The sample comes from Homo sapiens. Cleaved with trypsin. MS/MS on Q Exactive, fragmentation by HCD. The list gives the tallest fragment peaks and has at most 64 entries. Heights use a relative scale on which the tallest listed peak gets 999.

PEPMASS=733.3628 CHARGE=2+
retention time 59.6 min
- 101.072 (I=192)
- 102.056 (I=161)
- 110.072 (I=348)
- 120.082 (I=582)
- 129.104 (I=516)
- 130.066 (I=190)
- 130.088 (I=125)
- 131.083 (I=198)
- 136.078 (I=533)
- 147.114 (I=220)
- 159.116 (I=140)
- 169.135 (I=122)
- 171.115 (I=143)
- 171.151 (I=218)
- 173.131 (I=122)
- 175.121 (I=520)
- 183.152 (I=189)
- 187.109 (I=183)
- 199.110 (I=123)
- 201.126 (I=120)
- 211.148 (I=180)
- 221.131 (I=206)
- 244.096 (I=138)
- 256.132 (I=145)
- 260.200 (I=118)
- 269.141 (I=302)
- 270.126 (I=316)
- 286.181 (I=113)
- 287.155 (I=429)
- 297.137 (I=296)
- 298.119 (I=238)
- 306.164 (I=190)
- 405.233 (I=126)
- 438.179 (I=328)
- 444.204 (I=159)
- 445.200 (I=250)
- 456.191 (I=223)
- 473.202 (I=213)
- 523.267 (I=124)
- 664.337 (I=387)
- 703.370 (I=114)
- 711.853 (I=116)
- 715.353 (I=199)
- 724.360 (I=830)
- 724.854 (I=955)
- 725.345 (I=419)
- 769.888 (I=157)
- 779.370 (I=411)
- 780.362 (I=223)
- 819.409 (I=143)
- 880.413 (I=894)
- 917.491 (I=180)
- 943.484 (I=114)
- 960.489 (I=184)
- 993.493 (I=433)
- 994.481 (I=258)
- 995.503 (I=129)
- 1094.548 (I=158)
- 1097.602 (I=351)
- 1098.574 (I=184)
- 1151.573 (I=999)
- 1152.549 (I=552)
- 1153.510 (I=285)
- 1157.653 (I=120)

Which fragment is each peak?
175.121 = y(1) +R, 306.164 = y(2) +M, 405.233 = y(3) +V, 664.337 = y(5) +C(+57.02)V, 779.370 = y(6) +D, 880.413 = y(7) +T, 993.493 = y(8) +L, 1094.548 = y(9) +T, 1151.573 = y(10) +G, 297.137 = b(2)-H2O, 298.119 = b(2)-NH3, 456.191 = b(4)-NH3, 101.072 = a(1), 287.155 = a(2), 724.360 = precursor-H2O++, 724.854 = precursor-NH3++

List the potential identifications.
QWGTLTDC(+57.02)VVMR
Reliability: secure, 99%

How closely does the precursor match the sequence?
The mass error is +17.5 ppm, as the calculated m/z is 733.3500.

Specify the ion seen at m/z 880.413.
The peak at m/z 880.413 is assigned to y(7), which represents the last 7 residues (TDCVVMR), charge 1+.

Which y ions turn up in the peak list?
y1, y2, y3, y5, y6, y7, y8, y9 and y10.

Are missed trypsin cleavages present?
Zero.